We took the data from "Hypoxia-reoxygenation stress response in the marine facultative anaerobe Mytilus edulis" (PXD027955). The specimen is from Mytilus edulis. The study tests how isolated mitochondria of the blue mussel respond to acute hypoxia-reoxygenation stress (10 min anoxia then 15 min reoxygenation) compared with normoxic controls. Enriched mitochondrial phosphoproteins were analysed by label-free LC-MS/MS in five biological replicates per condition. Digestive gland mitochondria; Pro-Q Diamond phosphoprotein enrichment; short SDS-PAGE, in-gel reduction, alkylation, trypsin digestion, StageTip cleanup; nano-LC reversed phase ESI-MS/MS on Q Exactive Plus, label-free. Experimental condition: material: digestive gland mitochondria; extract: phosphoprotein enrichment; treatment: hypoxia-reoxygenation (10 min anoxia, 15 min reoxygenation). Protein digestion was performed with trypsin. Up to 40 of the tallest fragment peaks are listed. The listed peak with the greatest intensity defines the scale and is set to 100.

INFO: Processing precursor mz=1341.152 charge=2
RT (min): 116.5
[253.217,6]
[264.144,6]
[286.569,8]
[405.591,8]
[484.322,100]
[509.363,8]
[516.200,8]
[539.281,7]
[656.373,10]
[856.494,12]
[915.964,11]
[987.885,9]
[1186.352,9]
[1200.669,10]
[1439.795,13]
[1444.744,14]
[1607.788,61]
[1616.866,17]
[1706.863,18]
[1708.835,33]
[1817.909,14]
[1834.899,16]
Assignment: LEGDM(ox)ATIQVYEDTSGVTVGDPVLR (90%)
Modifications: oxidation on M5
Molecular formula: C114H185N29O43S
Calculated mass: 2680.2902 Da
Matched intensity: 64%
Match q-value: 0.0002
Species: Mytilus edulis
Assigned peaks: 484.322 (y4), 1607.788 (y15), 1706.863 (y16), 1834.899 (y17), 1817.909 (y17-NH3), 1444.744 (y14), 856.494 (y8), 1200.669 (y12), 656.373 (y6)